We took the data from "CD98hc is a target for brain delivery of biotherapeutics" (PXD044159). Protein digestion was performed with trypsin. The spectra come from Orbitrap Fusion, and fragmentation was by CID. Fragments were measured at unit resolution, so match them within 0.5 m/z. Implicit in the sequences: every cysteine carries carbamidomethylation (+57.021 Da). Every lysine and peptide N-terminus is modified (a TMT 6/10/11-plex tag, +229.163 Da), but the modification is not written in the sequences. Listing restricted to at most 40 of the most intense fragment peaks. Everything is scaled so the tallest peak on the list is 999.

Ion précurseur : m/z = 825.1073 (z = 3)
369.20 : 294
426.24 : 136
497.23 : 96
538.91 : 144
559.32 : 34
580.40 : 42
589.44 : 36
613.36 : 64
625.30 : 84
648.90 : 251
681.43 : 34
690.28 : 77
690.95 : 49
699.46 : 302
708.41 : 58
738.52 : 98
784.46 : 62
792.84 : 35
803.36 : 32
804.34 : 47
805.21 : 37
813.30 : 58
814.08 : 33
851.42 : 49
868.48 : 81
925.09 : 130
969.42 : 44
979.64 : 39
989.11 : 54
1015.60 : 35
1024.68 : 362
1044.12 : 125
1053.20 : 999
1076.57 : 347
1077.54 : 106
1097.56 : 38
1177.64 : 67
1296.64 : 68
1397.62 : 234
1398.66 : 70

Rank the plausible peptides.
1) GAGSGPGAGQQQATPGALLQAGPPR (99%)

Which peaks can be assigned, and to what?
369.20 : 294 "y3"
426.24 : 136 "y4"
497.23 : 96 "y5"
538.91 : 144 "y11²⁺"
559.32 : 34 "b5"
580.40 : 42 "y12-H2O²⁺"
589.44 : 36 "y12²⁺"
613.36 : 64 "b12²⁺"
625.30 : 84 "y6"
648.90 : 251 "b13²⁺"
681.43 : 34 "none"
690.28 : 77 "b14-H2O²⁺"
690.95 : 49 "none"
699.46 : 302 "b14²⁺"
708.41 : 58 "none"
738.52 : 98 "y7"
784.46 : 62 "b8"
792.84 : 35 "none"
803.36 : 32 "none"
804.34 : 47 "none"
805.21 : 37 "none"
813.30 : 58 "none"
814.08 : 33 "none"
851.42 : 49 "y8"
868.48 : 81 "b18²⁺"
925.09 : 130 "b19²⁺"
969.42 : 44 "b10"
979.64 : 39 "y10"
989.11 : 54 "b20²⁺"
1015.60 : 35 "b21-H2O²⁺"
1024.68 : 362 "b21²⁺"
1044.12 : 125 "b22-H2O²⁺"
1053.20 : 999 "b22²⁺"
1076.57 : 347 "y11"
1077.54 : 106 "y11 13C"
1097.56 : 38 "b11"
1177.64 : 67 "y12"
1296.64 : 68 "b13"
1397.62 : 234 "b14"
1398.66 : 70 "b14 13C"

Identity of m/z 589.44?
The peak at m/z 589.44 is the ion y12²⁺, which here means the last 12 residues (TPGALLQAGPPR), charge 2+.